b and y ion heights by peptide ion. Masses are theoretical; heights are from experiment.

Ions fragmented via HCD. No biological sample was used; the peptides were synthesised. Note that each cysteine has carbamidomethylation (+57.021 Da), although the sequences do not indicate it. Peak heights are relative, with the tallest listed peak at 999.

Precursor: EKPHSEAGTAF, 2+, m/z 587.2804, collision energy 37
166.086	999	y1
237.123	310	y2
258.145	30	b2
469.222	50	b9^2
492.257	80	b4
708.331	40	b6
779.368	40	b7
819.363	50	y8
836.390	130	b8
916.416	60	y9
937.437	130	b9
1008.474	70	b10

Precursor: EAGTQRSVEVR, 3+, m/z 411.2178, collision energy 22
175.119	40	y1
201.087	20	b2
274.187	90	y2
373.219	320	y6^2
403.230	519	y3
437.249	809	y7^2
487.773	190	y8^2
516.283	999	y9^2
529.267	10	b10^2
551.802	130	y10^2
589.330	80	y5

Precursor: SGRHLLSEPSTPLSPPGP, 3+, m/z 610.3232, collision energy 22
116.071	110	y1
173.092	40	y2
270.145	210	y3
367.198	939	y4
440.735	50	b8^2
454.230	70	y5
489.262	10	b9^2
532.778	10	b10^2
583.302	120	b11^2
631.828	20	b12^2
664.389	50	b6
688.370	200	b13^2
731.886	999	b14^2
765.414	10	y8
780.412	110	b15^2
828.939	40	b16^2
857.450	180	b17^2
880.464	60	b8
1165.596	50	b11

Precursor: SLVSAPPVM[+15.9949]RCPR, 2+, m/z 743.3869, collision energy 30
175.119	391	y1
201.123	999	b2
272.172	338	y2
300.192	338	b3
387.224	283	b4
458.261	149	b5
514.760	851	y8^2
550.279	189	y9^2
643.329	230	y11^2
1028.513	621	y8
1186.582	243	y10

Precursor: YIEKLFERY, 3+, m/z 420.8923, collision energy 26
182.081	10	y1
277.155	90	b2
307.650	20	y4^2
338.182	50	y2
428.240	300	y6^2
467.225	190	y3
492.761	809	y7^2
540.298	20	b8^2
549.303	999	y8^2
614.293	400	y4
647.376	10	b5
727.377	410	y5
855.472	90	y6
984.515	30	y7

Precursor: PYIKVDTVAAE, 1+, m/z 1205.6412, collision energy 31
261.123	999	b2
374.207	629	b3
502.302	480	b4
601.371	509	b5
716.398	450	b6
817.445	340	b7
832.441	170	y8
916.514	719	b8
987.551	410	b9
1058.588	270	b10